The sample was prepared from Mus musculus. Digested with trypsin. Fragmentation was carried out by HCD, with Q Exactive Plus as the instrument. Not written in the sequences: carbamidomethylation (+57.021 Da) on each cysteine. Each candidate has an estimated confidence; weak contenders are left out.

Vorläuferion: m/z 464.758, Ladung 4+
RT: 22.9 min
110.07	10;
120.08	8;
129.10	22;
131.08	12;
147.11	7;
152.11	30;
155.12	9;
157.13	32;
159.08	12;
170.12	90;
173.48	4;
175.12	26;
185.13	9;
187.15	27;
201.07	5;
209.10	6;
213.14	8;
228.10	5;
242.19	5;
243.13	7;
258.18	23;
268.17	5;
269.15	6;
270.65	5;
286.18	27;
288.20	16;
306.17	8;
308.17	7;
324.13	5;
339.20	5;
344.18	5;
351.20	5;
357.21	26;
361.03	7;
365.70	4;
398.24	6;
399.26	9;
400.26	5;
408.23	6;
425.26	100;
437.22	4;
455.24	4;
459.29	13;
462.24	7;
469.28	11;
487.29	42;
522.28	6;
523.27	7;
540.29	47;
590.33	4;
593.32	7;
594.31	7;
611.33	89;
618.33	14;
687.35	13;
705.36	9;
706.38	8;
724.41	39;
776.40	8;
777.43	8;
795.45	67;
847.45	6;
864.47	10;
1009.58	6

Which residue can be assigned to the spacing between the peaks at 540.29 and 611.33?
The interval measures 71.04 and matches alanine (A), residue mass 71.04.

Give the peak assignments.
110.07 = H immonium; 131.08 = internal SA-CO; 157.13 = internal AI-CO; 159.08 = internal SA; 175.12 = y1; 185.13 = internal AI; 213.14 = y3²⁺; 242.19 = b2; 258.18 = internal AK[+86.0368]-CO; 270.65 = y4²⁺; 286.18 = internal AK[+86.0368]; 288.20 = y2; 306.17 = y5²⁺; 324.13 = internal ADH; 344.18 = b7-H2O²⁺; 357.21 = internal AAK[+86.0368]; 399.26 = internal K[+86.0368]AI; 408.23 = y3-NH3; 425.26 = y3; 437.22 = internal IADH; 459.29 = a5; 469.28 = b5-H2O; 487.29 = b5; 522.28 = y4-H2O; 523.27 = y4-NH3; 540.29 = y4; 590.33 = a6; 593.32 = y5-H2O; 611.33 = y5; 618.33 = b6; 687.35 = b7-H2O; 705.36 = b7; 724.41 = y6; 776.40 = b8; 795.45 = y7; 864.47 = y16²⁺; 1009.58 = y8

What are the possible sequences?
KLSSAMSAAK[+86.0368]AIADHIR
Conf.: highly likely
Lower-ranked matches: none in contention

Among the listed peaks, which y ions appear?
y1, y2, y3, y4, y5, y6, y7, y8 and y16.

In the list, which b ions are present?
b2, b5, b6, b7 and b8.

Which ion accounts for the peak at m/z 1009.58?
At m/z 1009.58: y8, corresponding to the last 8 residues (KAIADHIR), charge 1+.